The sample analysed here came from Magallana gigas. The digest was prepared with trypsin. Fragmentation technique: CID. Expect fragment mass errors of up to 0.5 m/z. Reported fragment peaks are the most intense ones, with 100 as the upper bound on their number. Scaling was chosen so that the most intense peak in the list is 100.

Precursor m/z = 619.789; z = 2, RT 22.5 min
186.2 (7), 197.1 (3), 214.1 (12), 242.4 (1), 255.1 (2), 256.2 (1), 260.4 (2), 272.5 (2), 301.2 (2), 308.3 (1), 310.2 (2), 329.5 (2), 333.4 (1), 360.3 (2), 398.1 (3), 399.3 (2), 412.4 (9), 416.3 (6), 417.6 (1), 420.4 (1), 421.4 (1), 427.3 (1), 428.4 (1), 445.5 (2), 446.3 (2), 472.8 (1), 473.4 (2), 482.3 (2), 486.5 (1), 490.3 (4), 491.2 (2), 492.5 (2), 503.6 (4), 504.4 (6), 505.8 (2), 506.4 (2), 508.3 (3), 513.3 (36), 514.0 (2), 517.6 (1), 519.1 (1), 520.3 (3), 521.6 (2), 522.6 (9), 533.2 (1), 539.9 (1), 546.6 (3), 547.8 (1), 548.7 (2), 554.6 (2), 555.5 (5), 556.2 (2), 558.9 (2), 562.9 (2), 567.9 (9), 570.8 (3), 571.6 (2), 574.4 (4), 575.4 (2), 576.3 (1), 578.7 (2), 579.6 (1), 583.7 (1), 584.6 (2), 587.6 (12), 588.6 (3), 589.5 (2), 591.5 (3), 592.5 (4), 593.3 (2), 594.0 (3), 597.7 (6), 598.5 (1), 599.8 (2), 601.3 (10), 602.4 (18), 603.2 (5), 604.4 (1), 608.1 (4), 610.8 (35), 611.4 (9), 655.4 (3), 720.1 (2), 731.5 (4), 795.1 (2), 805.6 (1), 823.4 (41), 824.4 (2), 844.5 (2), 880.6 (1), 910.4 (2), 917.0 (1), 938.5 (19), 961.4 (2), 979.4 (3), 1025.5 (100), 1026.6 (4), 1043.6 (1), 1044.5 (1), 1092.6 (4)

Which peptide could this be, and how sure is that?
NVSDPAM(ox)M(ox)TLK (confident, 99%)

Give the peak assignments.
y9 1025.5
y7 823.4
b5 513.3
parent-H2O++ 610.8
y8 938.5
b2 214.1
y7++ 412.4
a2 186.2
b4 416.3
b10 1092.6
b7 731.5
y9 iso1 1026.6
y4-H2O 490.3
y4 508.3
y5 655.4
b9 979.4
b2-NH3 197.1
y7 iso1 824.4
y10++ 562.9